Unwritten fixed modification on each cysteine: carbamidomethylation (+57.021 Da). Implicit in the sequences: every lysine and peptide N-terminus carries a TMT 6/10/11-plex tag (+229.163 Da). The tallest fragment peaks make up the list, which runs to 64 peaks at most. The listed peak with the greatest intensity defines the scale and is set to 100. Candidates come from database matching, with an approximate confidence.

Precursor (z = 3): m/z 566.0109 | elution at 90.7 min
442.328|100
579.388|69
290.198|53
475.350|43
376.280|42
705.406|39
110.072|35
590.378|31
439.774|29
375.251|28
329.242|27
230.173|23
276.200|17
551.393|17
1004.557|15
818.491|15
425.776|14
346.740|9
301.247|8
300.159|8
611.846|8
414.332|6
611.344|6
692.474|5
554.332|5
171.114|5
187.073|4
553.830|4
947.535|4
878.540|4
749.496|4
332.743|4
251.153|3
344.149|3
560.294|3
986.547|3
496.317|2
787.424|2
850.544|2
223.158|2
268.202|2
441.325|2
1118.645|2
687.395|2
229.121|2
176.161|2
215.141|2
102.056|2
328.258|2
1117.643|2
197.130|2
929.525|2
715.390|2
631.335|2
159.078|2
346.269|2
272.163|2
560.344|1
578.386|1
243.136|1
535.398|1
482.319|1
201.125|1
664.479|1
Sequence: VLHLGELDDVK (very strong, 99%)
PTMs: only the fixed ones
Elemental formula: C71[13C]8H132N16[15N]2O22
Theoretical neutral mass: 1694.9973 Da
Precursor error: +8.0 ppm
Backbone bonds with an ion: 10 of 10
Protein: CO-methylating acetyl-CoA synthase (Dhaf_2797, B8FXA2)
Species: Desulfitobacterium hafniense
Precursor neutral mass: 1695.011 Da
Residues whose order the peaks leave open: none
Peak identities: immonium E 102.06; immonium H 110.07; internal-GE-CO 159.08; internal-LG 171.11; internal-GE 187.07; internal-LD-CO 201.13; internal-EL-CO 215.14; internal-LH-CO 223.16; internal-LD 229.12; whole tag 230.17; internal-EL 243.14; internal-LH 251.15; b3++ 290.20; internal-LGE 300.16; a1 301.25; b1 329.24; internal-LDD 344.15; b4++ 346.74; b5++ 375.25; y1 376.28; a2 414.33; b6++ 439.77; b2 442.33; y2 475.35; b7++ 496.32; a3 551.39; b8++ 553.83; b8++ iso1 554.33; b3 579.39; y3 590.38; b9++ 611.34; b9++ iso1 611.85; a4 664.48; y4-H2O 687.40; b4 692.47; y4 705.41; b5 749.50; y5 818.49; a6 850.54; b6 878.54; y6-H2O 929.53; y6 947.54; y7-H2O 986.55; y7 1004.56; y8 1117.64; y8 iso1 1118.65

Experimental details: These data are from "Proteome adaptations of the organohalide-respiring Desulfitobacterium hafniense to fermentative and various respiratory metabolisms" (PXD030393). The sample is from Desulfitobacterium hafniense DCB-2. Sample conditions: strain: DCB-2; material: cells; extract: OFF-Gel peptide fraction; fraction: 02. The protein sample was treated with trypsin for digestion. Recorded with HCD fragmentation (instrument: Orbitrap Fusion Lumos).